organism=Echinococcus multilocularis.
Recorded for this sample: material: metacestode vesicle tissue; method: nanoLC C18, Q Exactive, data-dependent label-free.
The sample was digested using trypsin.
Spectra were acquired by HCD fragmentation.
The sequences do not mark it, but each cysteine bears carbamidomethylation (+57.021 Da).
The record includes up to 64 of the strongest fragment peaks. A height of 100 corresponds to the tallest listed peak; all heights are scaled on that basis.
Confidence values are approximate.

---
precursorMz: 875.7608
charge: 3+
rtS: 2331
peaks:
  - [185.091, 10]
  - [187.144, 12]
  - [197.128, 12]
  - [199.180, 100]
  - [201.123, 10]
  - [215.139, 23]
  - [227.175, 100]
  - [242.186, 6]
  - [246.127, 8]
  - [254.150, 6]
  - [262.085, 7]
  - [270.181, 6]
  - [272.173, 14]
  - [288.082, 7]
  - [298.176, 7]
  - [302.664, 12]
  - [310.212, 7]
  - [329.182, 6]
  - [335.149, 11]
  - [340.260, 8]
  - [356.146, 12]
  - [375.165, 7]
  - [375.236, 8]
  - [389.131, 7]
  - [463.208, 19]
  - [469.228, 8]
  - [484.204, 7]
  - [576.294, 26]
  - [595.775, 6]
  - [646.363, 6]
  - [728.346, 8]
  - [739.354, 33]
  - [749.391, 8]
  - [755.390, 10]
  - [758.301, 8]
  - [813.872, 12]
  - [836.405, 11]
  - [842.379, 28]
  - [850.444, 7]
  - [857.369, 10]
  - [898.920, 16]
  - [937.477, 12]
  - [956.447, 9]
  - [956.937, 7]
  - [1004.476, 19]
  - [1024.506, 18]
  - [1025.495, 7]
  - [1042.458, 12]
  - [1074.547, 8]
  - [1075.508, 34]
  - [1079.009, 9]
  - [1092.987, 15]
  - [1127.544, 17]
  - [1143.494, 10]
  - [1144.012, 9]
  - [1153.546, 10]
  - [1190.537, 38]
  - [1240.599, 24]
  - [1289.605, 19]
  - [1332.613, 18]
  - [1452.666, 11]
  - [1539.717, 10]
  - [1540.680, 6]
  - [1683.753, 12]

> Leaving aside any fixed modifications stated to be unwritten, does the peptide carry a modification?
No, nothing to report.

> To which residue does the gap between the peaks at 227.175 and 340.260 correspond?
A residue mass of 113.084, that of leucine or isoleucine (L/I), matches the observed gap of 113.085.

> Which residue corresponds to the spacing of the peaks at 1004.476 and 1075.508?
Between the peaks lies a gap of 71.032, matching alanine (A), for which the residue mass is 71.037.

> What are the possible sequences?
LLITTGDDLGSSYVDAQHYLQCR
P(correct): 0.99

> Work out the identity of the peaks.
{"335.149": "y2", "463.208": "y3", "576.294": "y4", "739.354": "y5", "1004.476": "y7", "1075.508": "y8", "1190.537": "y9", "595.775": "y9²⁺", "1289.605": "y10", "1452.666": "y11", "1539.717": "y12", "813.872": "y13²⁺", "1683.753": "y14", "842.379": "y14²⁺", "898.920": "y15²⁺", "956.447": "y16²⁺", "1042.458": "y18²⁺", "1092.987": "y19²⁺", "1143.494": "y20²⁺", "227.175": "b2", "340.260": "b3", "1025.495": "b19²⁺", "199.180": "a2", "187.144": "IT-CO internal", "197.128": "IT-H2O internal", "215.139": "IT internal", "288.082": "GDD internal", "389.131": "TGDD internal"}

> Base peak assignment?
mz=227.175; ion=b2; description=the first 2 residues (LL), charge 1+

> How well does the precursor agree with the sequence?
Error in ppm: +2.5 (calculated m/z 875.7586).

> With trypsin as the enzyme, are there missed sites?
No missed sites.